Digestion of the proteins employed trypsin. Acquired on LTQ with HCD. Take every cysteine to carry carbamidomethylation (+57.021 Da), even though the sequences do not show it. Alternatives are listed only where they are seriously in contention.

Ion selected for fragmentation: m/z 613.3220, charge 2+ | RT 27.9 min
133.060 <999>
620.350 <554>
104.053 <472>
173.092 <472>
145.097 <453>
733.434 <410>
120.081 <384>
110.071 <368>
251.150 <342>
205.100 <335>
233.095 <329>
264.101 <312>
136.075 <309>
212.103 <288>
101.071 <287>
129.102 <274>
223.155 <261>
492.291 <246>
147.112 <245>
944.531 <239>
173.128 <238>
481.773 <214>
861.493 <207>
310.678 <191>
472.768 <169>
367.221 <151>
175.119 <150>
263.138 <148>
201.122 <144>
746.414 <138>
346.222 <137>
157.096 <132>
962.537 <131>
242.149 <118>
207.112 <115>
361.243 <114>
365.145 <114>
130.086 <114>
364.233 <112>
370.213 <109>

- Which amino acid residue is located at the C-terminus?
  It is asparagine (N).

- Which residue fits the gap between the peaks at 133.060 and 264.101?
  Gap 131.041: methionine (M), residue mass 131.040.

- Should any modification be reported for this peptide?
  No reportable modification.

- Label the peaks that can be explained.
  133.060 y1+ +N; 264.101 y2+ +M; 365.145 y3+ +T; 251.150 b2+ +HI; 364.233 b3+ +L; 492.291 b4+ +Q; 620.350 b5+ +Q; 310.678 b5++; 733.434 b6+ +L; 367.221 b6++; 861.493 b7+ +Q; 962.537 b8+ +T; 481.773 b8++; 346.222 b3-H2O+; 944.531 b8-H2O+; 472.768 b8-H2O++; 223.155 a2+; 205.100 internal TM-CO; 233.095 internal TM; 242.149 internal LQ; 101.071 immonium Q; 104.053 immonium M; 110.071 immonium H

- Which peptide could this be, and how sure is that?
  1) HILQQLQTMN [0.99]

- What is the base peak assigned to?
  Ion y1+ is the peak at m/z 133.060: the last residue (N), charge 1+.

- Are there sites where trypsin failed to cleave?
  None.